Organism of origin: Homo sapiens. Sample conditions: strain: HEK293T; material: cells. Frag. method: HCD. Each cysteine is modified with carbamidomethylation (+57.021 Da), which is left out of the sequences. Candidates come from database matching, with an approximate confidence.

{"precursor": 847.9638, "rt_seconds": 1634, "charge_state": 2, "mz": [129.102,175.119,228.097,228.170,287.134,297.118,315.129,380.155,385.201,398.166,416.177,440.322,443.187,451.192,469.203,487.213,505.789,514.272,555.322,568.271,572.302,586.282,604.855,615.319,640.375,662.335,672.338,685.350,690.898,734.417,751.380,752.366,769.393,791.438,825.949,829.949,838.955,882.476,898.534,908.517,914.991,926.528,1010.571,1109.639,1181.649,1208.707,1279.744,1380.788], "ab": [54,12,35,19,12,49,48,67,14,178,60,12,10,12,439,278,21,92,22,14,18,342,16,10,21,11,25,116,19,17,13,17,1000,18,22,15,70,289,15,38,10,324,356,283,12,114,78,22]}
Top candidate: (ac)-ANSTAVVKIPGTPGAGGR
Posterior probability: 99%
Other possibilities: none found
Modified residues: acetylation on the N-terminus
Calculated monoisotopic mass: 1693.9111 Da
Protein match: Transcription initiation factor TFIID subunit 12 (TAF12, Q16514)
Location: 32-49
Organism: Homo sapiens
Ions assigned: [(175.119, "y1"), (514.272, "y6"), (615.319, "y7"), (672.338, "y8"), (769.393, "y9"), (385.201, "y9++"), (882.476, "y10"), (1010.571, "y11"), (505.789, "y11++"), (1109.639, "y12"), (555.322, "y12++"), (1208.707, "y13"), (604.855, "y13++"), (1279.744, "y14"), (640.375, "y14++"), (1380.788, "y15"), (690.898, "y15++"), (734.417, "y16++"), (791.438, "y17++"), (228.097, "b2"), (315.129, "b3"), (416.177, "b4"), (487.213, "b5"), (586.282, "b6"), (685.350, "b7"), (926.528, "b9"), (1181.649, "b12"), (751.380, "y9-H2O"), (752.366, "y9-NH3"), (297.118, "b3-H2O"), (398.166, "b4-H2O"), (469.203, "b5-H2O"), (568.271, "b6-H2O"), (908.517, "b9-H2O"), (287.134, "a3"), (898.534, "a9"), (838.955, "p-H2O++"), (228.170, "VK internal"), (440.322, "VVKI internal")]